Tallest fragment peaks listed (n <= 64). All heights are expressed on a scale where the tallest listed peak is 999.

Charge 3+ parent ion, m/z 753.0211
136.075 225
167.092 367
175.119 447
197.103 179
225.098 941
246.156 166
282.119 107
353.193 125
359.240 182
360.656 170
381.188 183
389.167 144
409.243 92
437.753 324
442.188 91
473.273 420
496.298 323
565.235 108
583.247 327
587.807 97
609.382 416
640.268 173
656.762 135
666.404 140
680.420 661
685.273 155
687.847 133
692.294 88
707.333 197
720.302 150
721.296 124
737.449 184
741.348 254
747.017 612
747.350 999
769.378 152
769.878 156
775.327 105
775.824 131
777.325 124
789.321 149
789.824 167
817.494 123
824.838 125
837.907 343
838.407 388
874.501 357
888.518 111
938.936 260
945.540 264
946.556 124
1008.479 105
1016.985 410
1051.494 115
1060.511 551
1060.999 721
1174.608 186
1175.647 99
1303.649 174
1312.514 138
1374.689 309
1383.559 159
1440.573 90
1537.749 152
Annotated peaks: y1 = 175.119; y2 = 246.156; y3 = 359.240; y4 = 496.298; y5 = 609.382; y6 = 680.420; y7 = 874.501; y7++ = 437.753; y8 = 945.540; y8++ = 473.273; y10 = 1174.608; y10++ = 587.807; y11 = 1303.649; y12 = 1374.689; y12++ = 687.847; y13 = 1537.749; y13++ = 769.378; y14++ = 837.907; y16++ = 938.936; y18++ = 1016.985; y19+++ = 707.333; b2 = 225.098; b3 = 282.119; b4 = 381.188; b6 = 583.247; b7 = 720.302; b7++ = 360.656; b8++ = 442.188; b12 = 1312.514; b12++ = 656.762; b13 = 1383.559; b14++ = 789.321; b15++ = 824.838; y19-H2O++ = 1051.494; b6-H2O = 565.235; a2 = 197.103; a4 = 353.193; p-H2O+++ = 747.017; p-NH3+++ = 747.350; imm(Y) = 136.075; y13++ 13C = 769.878; b14++ 13C = 789.824; y14++ 13C = 838.407
Candidate: HSGVSDHYAENDAH[Carbamidomethyl]ALHLAR
Probability: 0.75
Other candidates: none

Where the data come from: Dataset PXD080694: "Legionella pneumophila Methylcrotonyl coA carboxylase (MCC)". Species in the dataset: Legionella pneumophila subsp. pneumophila and Legionella pneumophila subsp. pneumophila str. Philadelphia 1. The sample: strain: Philadelphia 1 (ATCC 33152); extract: StrepXT affinity purification, SDS-PAGE gel band. The proteins had been digested by trypsin. The instrument was Orbitrap Exploris 240.